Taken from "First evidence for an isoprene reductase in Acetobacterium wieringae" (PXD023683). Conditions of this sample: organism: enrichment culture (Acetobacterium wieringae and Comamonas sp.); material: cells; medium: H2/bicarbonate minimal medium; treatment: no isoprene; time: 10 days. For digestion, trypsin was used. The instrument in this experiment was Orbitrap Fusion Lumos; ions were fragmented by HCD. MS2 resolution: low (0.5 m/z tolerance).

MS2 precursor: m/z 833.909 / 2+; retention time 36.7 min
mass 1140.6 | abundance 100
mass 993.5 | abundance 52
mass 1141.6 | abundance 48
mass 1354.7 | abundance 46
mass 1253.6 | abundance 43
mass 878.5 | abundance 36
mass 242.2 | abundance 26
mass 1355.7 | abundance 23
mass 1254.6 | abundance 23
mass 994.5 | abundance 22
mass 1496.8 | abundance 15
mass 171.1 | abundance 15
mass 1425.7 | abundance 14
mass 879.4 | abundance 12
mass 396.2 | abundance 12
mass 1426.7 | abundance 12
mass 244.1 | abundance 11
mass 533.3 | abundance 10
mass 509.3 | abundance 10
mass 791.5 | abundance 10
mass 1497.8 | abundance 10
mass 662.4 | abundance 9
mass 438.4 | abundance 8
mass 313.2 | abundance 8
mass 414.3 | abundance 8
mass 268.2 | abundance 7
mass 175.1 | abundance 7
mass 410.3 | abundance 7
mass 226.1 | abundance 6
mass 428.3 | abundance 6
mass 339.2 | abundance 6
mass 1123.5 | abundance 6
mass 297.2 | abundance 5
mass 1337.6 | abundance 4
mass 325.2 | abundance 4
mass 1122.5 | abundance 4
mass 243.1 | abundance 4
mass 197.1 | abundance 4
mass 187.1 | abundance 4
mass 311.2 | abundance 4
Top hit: AVAATLFDSEENMIR [99%]
Monoisotopic mass: 1665.8032 Da | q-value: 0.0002 | Order not shown by the fragments: A1-V2, N12-I14
Annotation: 1140.6 [y9], 993.5 [y8], 1141.6 [y9 M+1], 1354.7 [y11], 1253.6 [y10], 878.5 [y7], 242.2 [b3], 1355.7 [y11 M+1], 1254.6 [y10 M+1], 994.5 [y8 M+1], 1496.8 [y13], 171.1 [b2], 1425.7 [y12], 879.4 [y7 M+1], 396.2 [b5-H2O], 1426.7 [y12 M+1], 533.3 [y4], 509.3 [b6-H2O], 791.5 [y6], 1497.8 [y13 M+1], 662.4 [y5], 313.2 [b4], 414.3 [b5], 175.1 [y1], 1123.5 [y9-NH3], 1337.6 [y11-NH3], 1122.5 [y9-H2O]